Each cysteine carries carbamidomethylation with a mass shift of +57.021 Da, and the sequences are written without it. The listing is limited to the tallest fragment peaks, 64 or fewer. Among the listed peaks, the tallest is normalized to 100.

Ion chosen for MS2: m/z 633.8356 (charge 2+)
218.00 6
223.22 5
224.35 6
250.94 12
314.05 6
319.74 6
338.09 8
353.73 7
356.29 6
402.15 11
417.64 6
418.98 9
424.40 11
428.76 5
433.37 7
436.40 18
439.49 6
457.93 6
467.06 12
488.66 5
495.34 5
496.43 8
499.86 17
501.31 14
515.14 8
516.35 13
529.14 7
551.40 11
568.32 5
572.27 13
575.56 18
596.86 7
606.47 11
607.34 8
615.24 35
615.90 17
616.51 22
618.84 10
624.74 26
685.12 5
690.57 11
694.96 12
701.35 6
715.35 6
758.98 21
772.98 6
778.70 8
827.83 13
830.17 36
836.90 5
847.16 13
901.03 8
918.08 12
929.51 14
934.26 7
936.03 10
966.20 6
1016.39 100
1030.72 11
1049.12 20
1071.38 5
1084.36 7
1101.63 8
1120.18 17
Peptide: SYSVEEAVALAK - 99%
Chemical formula: C56H91N13O20; Monoisotopic mass: 1265.6503 Da; Precursor mass error: +5.0 ppm; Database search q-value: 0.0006; Taxon: Trichococcus patagoniensis
Assignments:
mz,ion
218.00,y2
250.94,b2
314.05,y3-NH3
338.09,b3
402.15,y4
418.98,b4-H2O
501.31,y5
572.27,y6
624.74,parent-H2O²⁺
694.96,b6
701.35,y7
830.17,y8
847.16,b8-H2O
929.51,y9
1016.39,y10

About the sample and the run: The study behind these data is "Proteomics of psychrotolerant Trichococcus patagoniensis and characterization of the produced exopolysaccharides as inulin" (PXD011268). The sample under study is from Trichococcus patagoniensis. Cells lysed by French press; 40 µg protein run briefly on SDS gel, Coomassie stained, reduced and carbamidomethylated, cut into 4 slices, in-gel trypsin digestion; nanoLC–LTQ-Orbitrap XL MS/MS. The sample: strain: DSM 18806T; material: cells; treatment: growth at 30 °C; extract: French press lysate, in-gel tryptic digest; fraction: gel slice c. The sample was digested using trypsin. For these spectra the fragmentation method was CID. Fragment masses are of low resolution, good to about 0.5 m/z.